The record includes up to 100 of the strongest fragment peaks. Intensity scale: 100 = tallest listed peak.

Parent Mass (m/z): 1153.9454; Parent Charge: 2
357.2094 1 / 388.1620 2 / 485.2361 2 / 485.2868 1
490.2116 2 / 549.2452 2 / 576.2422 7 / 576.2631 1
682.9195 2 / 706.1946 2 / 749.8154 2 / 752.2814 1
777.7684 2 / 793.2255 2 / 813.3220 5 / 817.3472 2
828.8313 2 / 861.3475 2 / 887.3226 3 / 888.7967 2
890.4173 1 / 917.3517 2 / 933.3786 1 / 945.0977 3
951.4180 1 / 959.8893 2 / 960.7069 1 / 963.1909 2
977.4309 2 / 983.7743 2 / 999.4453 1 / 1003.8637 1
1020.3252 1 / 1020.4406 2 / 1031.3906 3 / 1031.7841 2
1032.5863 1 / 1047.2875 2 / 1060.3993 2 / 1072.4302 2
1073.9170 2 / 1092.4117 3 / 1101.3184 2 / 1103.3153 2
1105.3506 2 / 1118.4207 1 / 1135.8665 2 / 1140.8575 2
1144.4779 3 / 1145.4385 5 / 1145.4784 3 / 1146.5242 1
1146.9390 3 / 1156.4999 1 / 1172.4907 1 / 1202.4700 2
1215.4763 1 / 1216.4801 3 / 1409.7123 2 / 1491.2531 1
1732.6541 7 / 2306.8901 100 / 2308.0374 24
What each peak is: 813.3220 = y6, 1031.3906 = y8, 1118.4207 = y9, 1215.4763 = y10, 752.2814 = y12++, 576.2422 = b5, 1092.4117 = b9, 1145.4385 = parent-NH3++, 2306.8901 = parent
ID: STNLC[Carbamidomethyl]PMQC[Carbamidomethyl]PSSMEYDAC[Carbamidomethyl]R
P(correct): 90%
Runners-up: none in contention
Formula: C90H143N27O34S5
Calculated mass: 2305.8894 Da
Error: -5.7 ppm
Explained intensity: 50%
Bond coverage: 6 of 18
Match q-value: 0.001
Precursor neutral mass: 2305.876 Da

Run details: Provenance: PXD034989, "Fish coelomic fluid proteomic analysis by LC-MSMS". The peptides come from proteins digested with trypsin. Mass spectrometer used: timsTOF Pro.